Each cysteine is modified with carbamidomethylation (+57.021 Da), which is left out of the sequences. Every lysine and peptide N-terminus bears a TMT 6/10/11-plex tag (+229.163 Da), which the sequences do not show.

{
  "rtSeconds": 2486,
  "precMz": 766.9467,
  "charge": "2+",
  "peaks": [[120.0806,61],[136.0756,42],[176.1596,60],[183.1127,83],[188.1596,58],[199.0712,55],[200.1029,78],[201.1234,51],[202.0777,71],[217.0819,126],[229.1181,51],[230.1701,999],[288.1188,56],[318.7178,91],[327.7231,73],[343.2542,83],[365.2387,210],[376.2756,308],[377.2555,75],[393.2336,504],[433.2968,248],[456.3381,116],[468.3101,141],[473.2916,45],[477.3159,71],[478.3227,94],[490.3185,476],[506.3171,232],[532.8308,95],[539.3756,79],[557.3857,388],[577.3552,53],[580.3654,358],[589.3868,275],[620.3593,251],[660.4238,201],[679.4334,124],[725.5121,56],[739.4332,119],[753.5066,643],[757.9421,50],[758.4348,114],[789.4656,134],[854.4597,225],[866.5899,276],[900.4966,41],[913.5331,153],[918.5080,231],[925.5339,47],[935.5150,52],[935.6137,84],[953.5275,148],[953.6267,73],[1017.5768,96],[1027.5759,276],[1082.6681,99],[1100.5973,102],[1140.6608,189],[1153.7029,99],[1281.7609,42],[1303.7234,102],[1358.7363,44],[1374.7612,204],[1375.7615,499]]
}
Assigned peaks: {"376.2756": "y1+", "433.2968": "y2+", "580.3654": "y3+", "679.4334": "y4+", "913.5331": "y6+", "1027.5759": "y7+", "1140.6608": "y8+", "393.2336": "b1+", "506.3171": "b2+", "620.3593": "b3+", "854.4597": "b5+", "953.5275": "b6+", "1100.5973": "b7+", "935.5150": "b6-H2O+", "365.2387": "a1+", "478.3227": "a2+", "925.5339": "a6+", "757.9421": "parent-H2O++", "758.4348": "parent-NH3++", "120.0806": "Imm-F", "136.0756": "Imm-Y", "230.1701": "intact tag"}
Best hit: YINFSVFGK
Confidence: almost certain, 99%
PTMs: only the fixed ones
Theoretical neutral mass: 1531.8804 Da
Mass error: -1.0 ppm
Matched intensity: 45%
Cleavages seen: 7 of 8
Residues the ladder does not order: F4-S5

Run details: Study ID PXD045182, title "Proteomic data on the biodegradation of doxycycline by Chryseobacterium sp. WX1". In terms of species, the sample is from Chryseobacterium sp. P567. Sample details: strain: WX1; material: cells; time: 24 h; medium: doxycycline degradation medium. Proteolysis was carried out with trypsin. Setup: Orbitrap Exploris 480, HCD.